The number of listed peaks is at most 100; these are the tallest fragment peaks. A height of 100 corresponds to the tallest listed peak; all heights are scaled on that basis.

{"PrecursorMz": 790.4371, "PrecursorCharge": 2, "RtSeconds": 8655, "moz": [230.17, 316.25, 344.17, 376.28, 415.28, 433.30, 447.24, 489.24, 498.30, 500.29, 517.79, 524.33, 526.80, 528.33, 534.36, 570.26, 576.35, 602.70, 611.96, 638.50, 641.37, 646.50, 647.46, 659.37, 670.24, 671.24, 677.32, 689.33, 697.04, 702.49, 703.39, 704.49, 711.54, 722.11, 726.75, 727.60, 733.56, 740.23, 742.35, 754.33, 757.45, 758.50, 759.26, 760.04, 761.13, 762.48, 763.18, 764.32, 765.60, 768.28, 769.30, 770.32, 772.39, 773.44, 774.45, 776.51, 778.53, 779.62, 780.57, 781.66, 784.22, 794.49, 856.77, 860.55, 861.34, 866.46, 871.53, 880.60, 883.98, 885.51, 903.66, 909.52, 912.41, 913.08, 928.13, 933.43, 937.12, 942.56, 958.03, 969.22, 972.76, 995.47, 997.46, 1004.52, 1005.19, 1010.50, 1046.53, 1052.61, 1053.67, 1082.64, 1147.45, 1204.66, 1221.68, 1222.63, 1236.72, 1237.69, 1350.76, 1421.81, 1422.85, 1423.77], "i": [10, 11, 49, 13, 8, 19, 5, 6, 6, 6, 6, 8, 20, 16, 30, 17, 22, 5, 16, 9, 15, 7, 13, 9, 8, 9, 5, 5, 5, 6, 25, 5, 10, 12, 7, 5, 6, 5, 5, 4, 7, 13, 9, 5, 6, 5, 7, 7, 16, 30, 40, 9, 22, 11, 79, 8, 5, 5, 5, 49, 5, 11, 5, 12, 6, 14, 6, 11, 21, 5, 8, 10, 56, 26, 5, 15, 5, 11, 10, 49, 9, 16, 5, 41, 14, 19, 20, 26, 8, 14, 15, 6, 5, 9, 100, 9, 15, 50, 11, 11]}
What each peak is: a1 = 316.25; b1 = 344.17; y1 = 376.28; y2-H2O = 415.28; y2 = 433.30; y3 = 534.36; b3 = 570.26; y4 = 647.46; b4 = 671.24; b5-H2O = 768.28; b5-NH3 = 769.30; b5-NH3 13C = 770.32; y5-H2O = 776.51; precursor-H2O++ = 781.66; y5 = 794.49; y6 = 909.52; b6 = 933.43; y7 = 1010.50; b7 = 1046.53; b8 = 1147.45; b9 = 1204.66; y9 = 1236.72; y9 13C = 1237.69
Sequence: (tmt)-NPETDFLTGK(tmt) - near certain
Modifications: a TMT 6/10/11-plex tag on the N-terminus and a TMT 6/10/11-plex tag on K10; Chemical formula: C65[13C]8H116N14[15N]2O22; Monoisotopic mass: 1578.8659 Da; Error: -4.0 ppm; Explained intensity: 34%; Bonds covered: 8 of 9; Protein: Aconitate hydratase, mitochondrial (Aco2, Q9ER34); Position in protein: 508-517; Observed mass: 1578.860 Da; Termini: one end was not made by the enzyme; Stretches of unproven order: P2-E3

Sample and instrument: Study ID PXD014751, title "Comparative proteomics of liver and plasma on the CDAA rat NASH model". Organism of origin: Rattus norvegicus. Conditions of this sample: strain: Han Wistar (RjHan:WI); time: 12 weeks on diet; diet: CDAA and CSAA animals mixed in one TMT plex. For digestion, trypsin was used. How were the spectra acquired? On Orbitrap Fusion Lumos, using CID. Expect fragment mass errors of up to 0.5 m/z.